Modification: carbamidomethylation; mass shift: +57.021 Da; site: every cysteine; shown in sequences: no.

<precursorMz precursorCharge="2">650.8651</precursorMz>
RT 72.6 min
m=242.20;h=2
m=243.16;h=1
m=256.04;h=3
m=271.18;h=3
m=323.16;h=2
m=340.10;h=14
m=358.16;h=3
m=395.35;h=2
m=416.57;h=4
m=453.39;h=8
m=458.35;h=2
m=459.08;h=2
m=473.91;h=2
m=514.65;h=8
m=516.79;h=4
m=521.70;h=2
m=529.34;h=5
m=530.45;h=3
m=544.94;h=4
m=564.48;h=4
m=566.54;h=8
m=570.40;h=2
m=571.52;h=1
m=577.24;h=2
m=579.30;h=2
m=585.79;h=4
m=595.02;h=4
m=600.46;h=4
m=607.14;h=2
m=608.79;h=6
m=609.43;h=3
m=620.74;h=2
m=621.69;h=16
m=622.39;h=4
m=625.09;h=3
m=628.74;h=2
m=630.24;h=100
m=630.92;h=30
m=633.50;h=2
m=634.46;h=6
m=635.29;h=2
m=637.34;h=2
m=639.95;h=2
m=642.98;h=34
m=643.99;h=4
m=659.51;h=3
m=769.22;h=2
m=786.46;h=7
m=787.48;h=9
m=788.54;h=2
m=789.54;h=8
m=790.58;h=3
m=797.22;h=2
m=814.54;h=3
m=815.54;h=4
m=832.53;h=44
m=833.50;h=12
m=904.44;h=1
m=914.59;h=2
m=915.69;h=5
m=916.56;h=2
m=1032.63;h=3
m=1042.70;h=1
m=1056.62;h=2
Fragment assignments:
514.65: y_8^2
786.46: y_6
529.34: y_4
256.04: b_2-18
914.59: y_7
Rank 1: [+43.0058]-TEIKQELRQL
Match confidence: 0.35
Lower-ranked matches: another sequence or form (0.65)

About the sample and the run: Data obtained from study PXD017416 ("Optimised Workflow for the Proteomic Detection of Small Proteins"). In terms of species, the sample is from Bacillus subtilis subsp. subtilis str. 168. Sample details: strain: 168 trp+; material: cells; extract: Lys-C digest; method: LTQ Orbitrap Elite, CID. How were the ions fragmented? By CID. The fragment scans are low resolution (about ±0.5 m/z).